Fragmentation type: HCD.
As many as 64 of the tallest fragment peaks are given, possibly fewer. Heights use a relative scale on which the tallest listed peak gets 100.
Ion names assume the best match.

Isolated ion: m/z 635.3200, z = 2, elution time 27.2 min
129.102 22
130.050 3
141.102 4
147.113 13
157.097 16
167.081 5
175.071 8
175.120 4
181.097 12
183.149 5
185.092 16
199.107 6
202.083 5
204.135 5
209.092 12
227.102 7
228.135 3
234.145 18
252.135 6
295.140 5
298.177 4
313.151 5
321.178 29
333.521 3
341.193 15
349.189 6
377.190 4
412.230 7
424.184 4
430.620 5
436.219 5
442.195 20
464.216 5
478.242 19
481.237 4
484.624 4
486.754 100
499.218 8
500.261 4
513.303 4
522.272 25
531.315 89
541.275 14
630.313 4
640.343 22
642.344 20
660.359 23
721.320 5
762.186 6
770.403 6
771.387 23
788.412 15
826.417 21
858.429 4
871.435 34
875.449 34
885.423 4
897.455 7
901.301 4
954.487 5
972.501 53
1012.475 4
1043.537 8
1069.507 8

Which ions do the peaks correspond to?
147.113 [y(1) +K], 234.145 [y(2) +S], 321.178 [y(3) +S], 531.315 [y(5) +PL], 660.359 [y(6) +E], 788.412 [y(7) +Q], 875.449 [y(8) +S], 972.501 [y(9) +P], 486.754 [y(9) 2+], 1043.537 [y(10) +A], 522.272 [y(10) 2+], 227.102 [b(2) +EP], 129.102 [y(1)-H2O], 513.303 [y(5)-H2O], 642.344 [y(6)-H2O], 770.403 [y(7)-H2O], 771.387 [y(7)-NH3], 858.429 [y(8)-NH3], 954.487 [y(9)-H2O], 478.242 [y(9)-NH3 2+], 209.092 [b(2)-H2O], 464.216 [b(5)-H2O], 721.320 [b(7)-H2O], 199.107 [a(2)], 157.097 [internal PS-CO], 167.081 [internal PS-H2O], 175.071 [internal SS], 185.092 [internal PS], 295.140 [internal PSQ-H2O], 298.177 [internal PLS], 313.151 [internal PSQ], 442.195 [internal PSQE]

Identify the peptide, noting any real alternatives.
EPAPSQEPLSSK (almost certain)